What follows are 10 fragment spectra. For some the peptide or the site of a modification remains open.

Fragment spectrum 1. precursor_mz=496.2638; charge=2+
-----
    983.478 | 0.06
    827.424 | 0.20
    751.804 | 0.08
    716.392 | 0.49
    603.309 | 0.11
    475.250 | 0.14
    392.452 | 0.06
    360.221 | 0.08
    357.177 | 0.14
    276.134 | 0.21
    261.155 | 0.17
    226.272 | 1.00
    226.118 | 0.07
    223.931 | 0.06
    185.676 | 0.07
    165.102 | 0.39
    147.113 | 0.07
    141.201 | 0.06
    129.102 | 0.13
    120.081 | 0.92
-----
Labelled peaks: 147.113 -> y1+, 261.155 -> y2+, 360.221 -> y3+, 475.250 -> y4+, 603.309 -> y5+, 716.392 -> y6+, 276.134 -> b2+, 129.102 -> y1-H2O+, 827.424 -> y7-NH3+, 357.177 -> int. LQD, 120.081 -> F immonium
Best candidate: FQLQDVNK
Certainty: near certain
Close rivals: none in contention
Intensity explained: 59%
Backbone bonds with an ion: 6 of 7
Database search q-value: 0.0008
Protein's organism: Chlamydomonas reinhardtii
Precursor neutral mass: 990.513 Da

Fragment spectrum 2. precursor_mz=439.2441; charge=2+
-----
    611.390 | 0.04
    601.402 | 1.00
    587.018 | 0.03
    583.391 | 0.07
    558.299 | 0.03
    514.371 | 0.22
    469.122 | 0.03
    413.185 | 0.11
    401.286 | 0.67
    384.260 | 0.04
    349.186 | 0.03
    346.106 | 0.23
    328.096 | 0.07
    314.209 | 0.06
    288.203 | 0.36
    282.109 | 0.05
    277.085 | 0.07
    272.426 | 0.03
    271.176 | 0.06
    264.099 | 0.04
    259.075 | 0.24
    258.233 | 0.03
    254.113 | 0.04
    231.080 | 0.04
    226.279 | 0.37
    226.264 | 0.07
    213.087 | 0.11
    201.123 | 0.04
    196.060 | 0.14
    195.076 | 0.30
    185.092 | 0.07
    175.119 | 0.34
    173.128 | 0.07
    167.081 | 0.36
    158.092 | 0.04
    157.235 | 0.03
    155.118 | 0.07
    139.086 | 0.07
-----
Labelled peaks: 175.119 -> y1+, 288.203 -> y2+, 401.286 -> y3+, 514.371 -> y4+, 601.402 -> y5+, 277.085 -> b2+, 158.092 -> y1-NH3+, 271.176 -> y2-NH3+, 384.260 -> y3-NH3+, 583.391 -> y5-H2O+, 213.087 -> b2-CH4SO+, 259.075 -> b2-H2O+, 346.106 -> b3-H2O+, 173.128 -> int. SL-CO, 201.123 -> int. SL, 314.209 -> int. SLL
Best candidate: EM(ox)SLLLR
Certainty: near certain
Close rivals: none in contention
Intensity explained: 64%
Backbone bonds with an ion: 5 of 6
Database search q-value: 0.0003
Protein's organism: Chlamydomonas reinhardtii
Precursor neutral mass: 876.474 Da

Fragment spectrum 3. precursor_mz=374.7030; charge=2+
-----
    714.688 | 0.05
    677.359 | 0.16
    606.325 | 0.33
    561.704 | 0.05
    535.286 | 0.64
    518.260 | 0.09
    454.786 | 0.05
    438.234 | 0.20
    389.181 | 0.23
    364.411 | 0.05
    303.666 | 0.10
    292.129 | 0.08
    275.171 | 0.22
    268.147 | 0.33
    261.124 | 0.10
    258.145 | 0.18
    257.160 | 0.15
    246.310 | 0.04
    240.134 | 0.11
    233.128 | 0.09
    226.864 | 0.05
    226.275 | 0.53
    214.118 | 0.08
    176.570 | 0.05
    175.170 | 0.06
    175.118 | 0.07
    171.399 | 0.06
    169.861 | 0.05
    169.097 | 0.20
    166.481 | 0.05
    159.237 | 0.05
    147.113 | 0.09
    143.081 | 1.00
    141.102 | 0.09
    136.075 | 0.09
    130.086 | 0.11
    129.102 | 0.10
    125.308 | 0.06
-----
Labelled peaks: 147.113 -> y1+, 275.171 -> y2+, 438.234 -> y3+, 535.286 -> y4+, 268.147 -> y4++, 606.325 -> y5+, 303.666 -> y5++, 677.359 -> y6+, 143.081 -> b2+, 214.118 -> b3+, 129.102 -> y1-H2O+, 130.086 -> y1-NH3+, 257.160 -> y2-H2O+, 258.145 -> y2-NH3+, 518.260 -> y4-NH3+, 141.102 -> int. AP-CO, 169.097 -> int. AP, 233.128 -> int. PY-CO, 240.134 -> int. AAP, 261.124 -> int. PY, 292.129 -> int. YQ, 389.181 -> int. PYQ, 136.075 -> Y immonium
Best candidate: AAAPYQK
Certainty: near certain
Close rivals: none in contention
Intensity explained: 79%
Backbone bonds with an ion: 6 of 6
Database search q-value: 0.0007
Protein's organism: Chlamydomonas reinhardtii
Precursor neutral mass: 747.391 Da

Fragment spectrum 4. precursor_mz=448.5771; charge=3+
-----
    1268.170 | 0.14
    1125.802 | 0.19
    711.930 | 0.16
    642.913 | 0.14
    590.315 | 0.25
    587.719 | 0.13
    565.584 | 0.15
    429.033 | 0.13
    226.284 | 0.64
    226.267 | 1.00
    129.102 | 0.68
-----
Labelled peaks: 590.315 -> y5+, 129.102 -> b2++
Best candidate: KKDERPAGTWR
Certainty: toss-up
Close rivals: none in contention
Precursor neutral mass: 1342.709 Da

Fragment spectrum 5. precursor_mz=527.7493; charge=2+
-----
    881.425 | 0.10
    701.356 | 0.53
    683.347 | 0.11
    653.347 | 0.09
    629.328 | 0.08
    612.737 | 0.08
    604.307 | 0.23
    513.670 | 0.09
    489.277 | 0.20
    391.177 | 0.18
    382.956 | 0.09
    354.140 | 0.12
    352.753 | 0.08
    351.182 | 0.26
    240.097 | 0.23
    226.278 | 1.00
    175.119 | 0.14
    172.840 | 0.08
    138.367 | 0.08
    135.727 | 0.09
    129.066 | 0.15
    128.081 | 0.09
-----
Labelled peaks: 175.119 -> y1+, 489.277 -> y5+, 604.307 -> y6+, 701.356 -> y7+, 351.182 -> y7++, 240.097 -> b2+, 354.140 -> b3+, 683.347 -> y7-H2O+
Best candidate: (pyro)-QQNPDGGSLR
Certainty: near certain
Close rivals: none in contention
Intensity explained: 44%
Backbone bonds with an ion: 5 of 9
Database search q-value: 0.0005
Protein's organism: Chlamydomonas reinhardtii
Precursor neutral mass: 1053.484 Da

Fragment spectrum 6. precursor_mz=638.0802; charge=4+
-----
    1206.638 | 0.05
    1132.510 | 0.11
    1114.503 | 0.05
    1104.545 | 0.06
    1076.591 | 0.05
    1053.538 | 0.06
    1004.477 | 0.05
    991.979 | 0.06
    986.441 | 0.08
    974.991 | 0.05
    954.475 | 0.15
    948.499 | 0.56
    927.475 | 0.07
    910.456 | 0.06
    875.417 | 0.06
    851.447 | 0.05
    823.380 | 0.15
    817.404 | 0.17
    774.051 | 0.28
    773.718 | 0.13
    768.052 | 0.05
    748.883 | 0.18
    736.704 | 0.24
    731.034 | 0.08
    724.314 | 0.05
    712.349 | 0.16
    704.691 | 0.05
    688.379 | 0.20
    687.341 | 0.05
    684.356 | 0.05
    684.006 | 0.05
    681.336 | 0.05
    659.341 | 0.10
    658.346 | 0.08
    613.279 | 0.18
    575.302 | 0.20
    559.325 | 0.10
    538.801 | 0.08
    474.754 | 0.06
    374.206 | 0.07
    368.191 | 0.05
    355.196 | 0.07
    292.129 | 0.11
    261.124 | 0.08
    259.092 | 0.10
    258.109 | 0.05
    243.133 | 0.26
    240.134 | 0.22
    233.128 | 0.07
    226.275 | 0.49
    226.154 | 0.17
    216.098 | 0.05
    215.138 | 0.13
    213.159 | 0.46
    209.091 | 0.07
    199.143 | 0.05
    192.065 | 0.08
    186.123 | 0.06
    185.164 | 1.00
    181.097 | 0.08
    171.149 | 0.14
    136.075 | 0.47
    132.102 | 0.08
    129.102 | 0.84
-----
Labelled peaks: 132.102 -> y1+, 575.302 -> y5+, 688.379 -> y6+, 851.447 -> y7+, 948.499 -> y8+, 474.754 -> y8++, 1076.591 -> y9+, 538.801 -> y9++, 748.883 -> y12++, 991.979 -> y16++, 1104.545 -> y18++, 736.704 -> y18+++, 817.404 -> y20+++, 213.159 -> b2+, 954.475 -> b8+, 1053.538 -> b9+, 243.133 -> y2-H2O+, 658.346 -> y11-H2O++, 185.164 -> a2+, 186.123 -> int. GK, 226.154 -> int. PK, 233.128 -> int. PY-CO, 258.109 -> int. QE, 259.092 -> int. EE, 261.124 -> int. PY, 292.129 -> int. YQ, 355.196 -> int. EPK, 374.206 -> int. PYI, 559.325 -> int. PYIGK, 613.279 -> int. PKEEE, 712.349 -> int. PKEEEV, 136.075 -> Y immonium
Best candidate: VLEPKEEEVYQEKPYIGKEEL
Certainty: near certain
Close rivals: none in contention
Intensity explained: 60%
Backbone bonds with an ion: 12 of 20
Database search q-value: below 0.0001
Protein's organism: Chlamydomonas reinhardtii
Precursor neutral mass: 2548.292 Da

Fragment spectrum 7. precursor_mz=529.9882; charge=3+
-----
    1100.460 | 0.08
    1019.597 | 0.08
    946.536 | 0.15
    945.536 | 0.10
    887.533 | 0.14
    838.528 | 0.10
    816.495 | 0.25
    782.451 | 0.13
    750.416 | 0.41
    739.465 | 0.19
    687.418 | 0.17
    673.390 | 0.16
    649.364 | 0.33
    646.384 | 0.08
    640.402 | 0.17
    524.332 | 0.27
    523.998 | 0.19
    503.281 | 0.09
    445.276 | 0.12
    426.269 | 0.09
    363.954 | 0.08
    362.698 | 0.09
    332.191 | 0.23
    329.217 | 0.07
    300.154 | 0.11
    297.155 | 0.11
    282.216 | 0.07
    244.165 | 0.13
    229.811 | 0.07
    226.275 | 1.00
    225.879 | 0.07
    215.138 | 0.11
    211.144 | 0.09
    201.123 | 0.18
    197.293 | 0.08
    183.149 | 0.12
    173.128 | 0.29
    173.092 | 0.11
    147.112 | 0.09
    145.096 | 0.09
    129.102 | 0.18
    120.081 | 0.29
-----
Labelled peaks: 147.112 -> y1+, 332.191 -> y4+, 445.276 -> y5+, 649.364 -> y7+, 750.416 -> y8+, 329.217 -> b3+, 426.269 -> b4+, 640.402 -> b6+, 739.465 -> b7+, 129.102 -> y1-H2O+, 120.081 -> F immonium
Best candidate: SKIPITVVTGFLGAGK
Certainty: near certain
Close rivals: none in contention
Intensity explained: 31%
Backbone bonds with an ion: 9 of 15
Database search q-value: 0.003
Protein's organism: Chlamydomonas reinhardtii
Precursor neutral mass: 1586.943 Da

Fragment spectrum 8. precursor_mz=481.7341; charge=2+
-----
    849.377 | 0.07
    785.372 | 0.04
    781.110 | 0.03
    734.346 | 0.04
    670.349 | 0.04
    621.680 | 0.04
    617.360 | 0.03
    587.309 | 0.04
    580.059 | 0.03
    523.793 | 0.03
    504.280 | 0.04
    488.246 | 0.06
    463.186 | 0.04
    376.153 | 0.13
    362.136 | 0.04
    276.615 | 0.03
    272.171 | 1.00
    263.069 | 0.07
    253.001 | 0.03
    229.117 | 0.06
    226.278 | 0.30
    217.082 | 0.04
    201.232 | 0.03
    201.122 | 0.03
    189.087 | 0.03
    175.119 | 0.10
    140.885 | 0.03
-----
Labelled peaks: 175.119 -> y1+, 272.171 -> y2+, 488.246 -> y4+, 587.309 -> y5+, 734.346 -> y6+, 849.377 -> y7+, 229.117 -> b2+, 376.153 -> b3+, 670.349 -> y6-CH4SO+, 785.372 -> y7-CH4SO+, 201.122 -> a2+, 189.087 -> int. TD-CO, 217.082 -> int. TD, 263.069 -> int. DM(ox), 362.136 -> int. DM(ox)V, 463.186 -> int. DM(ox)VT
Best candidate: LDM(ox)VTDPR
Certainty: near certain
Close rivals: none in contention
Intensity explained: 75%
Backbone bonds with an ion: 6 of 7
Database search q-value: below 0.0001
Protein's organism: Chlamydomonas reinhardtii
Precursor neutral mass: 961.454 Da

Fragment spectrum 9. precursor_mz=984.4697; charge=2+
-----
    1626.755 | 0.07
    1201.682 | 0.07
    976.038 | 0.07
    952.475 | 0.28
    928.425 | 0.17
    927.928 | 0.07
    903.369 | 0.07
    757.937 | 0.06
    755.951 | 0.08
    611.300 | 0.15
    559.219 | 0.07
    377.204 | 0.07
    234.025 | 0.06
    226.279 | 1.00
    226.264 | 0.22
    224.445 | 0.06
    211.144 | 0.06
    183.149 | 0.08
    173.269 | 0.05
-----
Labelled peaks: 377.204 -> y3+, 611.300 -> y5+, 952.475 -> y8+, 1626.755 -> y15+, 927.928 -> y17++, 211.144 -> b2+, 903.369 -> b9+, 183.149 -> a2+, 559.219 -> int. PMGGTD
Best candidate: IPMGGTDC(cam)ALPMIYATEK
Certainty: very likely
Close rivals: none in contention
Intensity explained: 34%
Backbone bonds with an ion: 7 of 17
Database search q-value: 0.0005
Protein's organism: Chlamydomonas reinhardtii
Precursor neutral mass: 1966.925 Da

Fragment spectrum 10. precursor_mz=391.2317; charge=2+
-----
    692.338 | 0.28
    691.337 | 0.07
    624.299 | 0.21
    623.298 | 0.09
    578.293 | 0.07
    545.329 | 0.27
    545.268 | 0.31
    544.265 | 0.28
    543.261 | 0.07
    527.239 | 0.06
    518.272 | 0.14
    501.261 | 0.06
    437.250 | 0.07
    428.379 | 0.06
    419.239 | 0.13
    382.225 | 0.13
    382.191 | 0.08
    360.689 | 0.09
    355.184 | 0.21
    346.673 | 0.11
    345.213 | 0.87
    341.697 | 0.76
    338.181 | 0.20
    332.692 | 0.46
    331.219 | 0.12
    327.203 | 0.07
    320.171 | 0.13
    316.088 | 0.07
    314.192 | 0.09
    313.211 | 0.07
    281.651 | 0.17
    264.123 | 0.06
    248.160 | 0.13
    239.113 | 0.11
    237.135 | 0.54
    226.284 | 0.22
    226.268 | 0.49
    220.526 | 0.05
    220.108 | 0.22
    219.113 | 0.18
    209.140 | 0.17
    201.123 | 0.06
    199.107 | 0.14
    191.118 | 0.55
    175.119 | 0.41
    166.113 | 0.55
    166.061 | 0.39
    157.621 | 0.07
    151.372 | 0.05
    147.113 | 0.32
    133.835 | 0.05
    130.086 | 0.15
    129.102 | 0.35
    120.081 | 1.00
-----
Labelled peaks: 147.113 -> y1+, 248.160 -> y2+, 345.213 -> y3+, 545.329 -> y5+, 341.697 -> y6++, 237.135 -> b2+, 338.181 -> b3+, 437.250 -> b4+, 129.102 -> y1-H2O+, 130.086 -> y1-NH3+, 327.203 -> y3-H2O+, 332.692 -> y6-H2O++, 320.171 -> b3-H2O+, 419.239 -> b4-H2O+, 209.140 -> a2+, 382.225 -> prec-H2O++
Best candidate: VHTVPTK
Certainty: near certain
Close rivals: none in contention
Intensity explained: 39%
Backbone bonds with an ion: 6 of 6
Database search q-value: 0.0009
Protein's organism: Chlamydomonas reinhardtii
Precursor neutral mass: 780.449 Da

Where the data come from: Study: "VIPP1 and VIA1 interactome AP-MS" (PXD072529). The study covers Synechocystis sp. PCC 6803 and Chlamydomonas reinhardtii. Sample details: extract: co-immunoprecipitation eluate, in-gel trypsin digest. Digestion: trypsin. The experiment used HCD for fragmentation.